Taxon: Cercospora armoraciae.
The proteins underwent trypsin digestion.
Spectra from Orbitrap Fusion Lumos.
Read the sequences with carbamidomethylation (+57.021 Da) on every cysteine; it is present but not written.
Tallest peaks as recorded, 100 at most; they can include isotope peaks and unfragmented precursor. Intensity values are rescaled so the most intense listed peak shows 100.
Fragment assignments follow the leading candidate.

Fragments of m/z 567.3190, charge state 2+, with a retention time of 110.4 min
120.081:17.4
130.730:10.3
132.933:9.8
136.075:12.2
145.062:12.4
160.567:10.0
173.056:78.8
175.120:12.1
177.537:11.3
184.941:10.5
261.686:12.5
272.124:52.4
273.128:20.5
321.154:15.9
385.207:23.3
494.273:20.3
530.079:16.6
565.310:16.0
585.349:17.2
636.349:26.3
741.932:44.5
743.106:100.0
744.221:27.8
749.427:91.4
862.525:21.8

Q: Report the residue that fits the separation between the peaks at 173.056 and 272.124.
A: Spacing 99.068 -> valine (V), residue mass 99.068.

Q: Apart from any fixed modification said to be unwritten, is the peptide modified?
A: Yes, list carbamylation on the N-terminus.

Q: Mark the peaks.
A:
mz,ion
136.075,Y immonium
145.062,a1
173.056,b1
175.120,y1
272.124,b2
273.128,b2 iso1
321.154,y2-NH3
385.207,b3
494.273,y4
565.310,y5
636.349,y6
749.427,y7
862.525,y8

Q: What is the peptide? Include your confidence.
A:
  [Carbamyl]-EVILAAGVYR (confidence 90%)

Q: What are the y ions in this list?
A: y1, y4, y5, y6, y7 and y8.

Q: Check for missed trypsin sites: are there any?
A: No, none.

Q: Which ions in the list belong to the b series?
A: b1, b2 and b3.

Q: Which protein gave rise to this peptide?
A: Glucose-methanol-choline oxidoreductase N-terminal domain-containing protein (CKM354_000878900, A0A9P3FFN3, Cercospora kikuchii), residues 274 to 283; it is shared, with other genes numbering 1.